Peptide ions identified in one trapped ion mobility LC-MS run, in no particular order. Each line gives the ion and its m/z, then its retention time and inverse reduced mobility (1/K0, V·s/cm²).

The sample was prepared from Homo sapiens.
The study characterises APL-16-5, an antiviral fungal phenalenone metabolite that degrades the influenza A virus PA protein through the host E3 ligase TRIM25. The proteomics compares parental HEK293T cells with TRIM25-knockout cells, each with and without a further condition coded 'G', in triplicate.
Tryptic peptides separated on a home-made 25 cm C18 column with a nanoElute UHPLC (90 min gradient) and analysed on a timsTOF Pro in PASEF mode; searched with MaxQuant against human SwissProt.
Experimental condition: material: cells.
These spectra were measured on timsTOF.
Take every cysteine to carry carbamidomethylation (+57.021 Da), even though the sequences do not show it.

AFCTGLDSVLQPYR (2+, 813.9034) RT 62.6 min; 1/K0 = 1.068
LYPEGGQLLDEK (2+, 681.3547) RT 39.5 min; 1/K0 = 1.004
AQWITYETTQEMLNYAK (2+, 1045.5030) RT 70.8 min; 1/K0 = 1.301
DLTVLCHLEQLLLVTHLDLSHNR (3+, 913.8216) RT 88.8 min; 1/K0 = 1.130
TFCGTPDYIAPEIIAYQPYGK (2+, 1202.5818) RT 73.3 min; 1/K0 = 1.288
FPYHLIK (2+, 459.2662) RT 32.7 min; 1/K0 = 0.838
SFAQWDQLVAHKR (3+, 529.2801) RT 40.2 min; 1/K0 = 0.812
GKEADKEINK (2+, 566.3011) RT 1.8 min; 1/K0 = 0.867
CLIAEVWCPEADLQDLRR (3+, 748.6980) RT 72.7 min; 1/K0 = 0.972
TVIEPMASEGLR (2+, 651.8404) RT 38.7 min; 1/K0 = 0.957
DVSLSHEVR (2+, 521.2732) RT 14.2 min; 1/K0 = 0.890
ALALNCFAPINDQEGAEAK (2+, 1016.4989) RT 57.0 min; 1/K0 = 1.166
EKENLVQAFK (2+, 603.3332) RT 25.7 min; 1/K0 = 0.940
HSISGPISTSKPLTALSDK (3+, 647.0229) RT 32.5 min; 1/K0 = 0.894
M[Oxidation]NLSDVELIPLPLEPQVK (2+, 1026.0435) RT 81.9 min; 1/K0 = 1.196
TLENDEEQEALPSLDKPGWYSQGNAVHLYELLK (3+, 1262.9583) RT 74.7 min; 1/K0 = 1.238
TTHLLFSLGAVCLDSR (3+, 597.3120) RT 67.2 min; 1/K0 = 0.840
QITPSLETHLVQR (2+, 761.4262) RT 34.3 min; 1/K0 = 1.074
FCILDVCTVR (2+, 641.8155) RT 60.1 min; 1/K0 = 0.946
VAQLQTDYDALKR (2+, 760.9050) RT 29.1 min; 1/K0 = 1.069
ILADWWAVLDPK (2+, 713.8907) RT 84.9 min; 1/K0 = 1.007
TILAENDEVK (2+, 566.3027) RT 21.6 min; 1/K0 = 0.931
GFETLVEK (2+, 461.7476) RT 33.4 min; 1/K0 = 0.813
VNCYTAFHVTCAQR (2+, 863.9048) RT 27.6 min; 1/K0 = 1.122
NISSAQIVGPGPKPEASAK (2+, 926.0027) RT 23.9 min; 1/K0 = 1.184
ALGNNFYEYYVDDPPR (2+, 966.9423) RT 58.1 min; 1/K0 = 1.207
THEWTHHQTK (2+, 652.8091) RT 3.6 min; 1/K0 = 0.925
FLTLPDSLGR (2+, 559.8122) RT 58.7 min; 1/K0 = 0.889
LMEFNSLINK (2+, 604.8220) RT 54.4 min; 1/K0 = 0.940
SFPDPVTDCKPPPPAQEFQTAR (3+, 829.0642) RT 45.9 min; 1/K0 = 0.938
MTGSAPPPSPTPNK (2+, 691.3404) RT 11.4 min; 1/K0 = 0.967
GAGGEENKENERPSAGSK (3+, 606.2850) RT 6.4 min; 1/K0 = 0.844
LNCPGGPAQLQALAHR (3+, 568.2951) RT 36.8 min; 1/K0 = 0.859
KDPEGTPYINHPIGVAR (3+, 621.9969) RT 25.6 min; 1/K0 = 0.912
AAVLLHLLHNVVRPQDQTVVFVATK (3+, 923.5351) RT 67.5 min; 1/K0 = 1.059
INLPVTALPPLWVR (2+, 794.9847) RT 84.7 min; 1/K0 = 1.060
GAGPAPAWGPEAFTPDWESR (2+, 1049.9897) RT 69.7 min; 1/K0 = 1.192
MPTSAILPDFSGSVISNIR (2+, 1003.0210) RT 79.1 min; 1/K0 = 1.212
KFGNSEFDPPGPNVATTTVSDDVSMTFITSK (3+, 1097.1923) RT 69.9 min; 1/K0 = 1.108
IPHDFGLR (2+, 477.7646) RT 27.8 min; 1/K0 = 0.834
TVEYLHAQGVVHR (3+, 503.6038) RT 18.8 min; 1/K0 = 0.793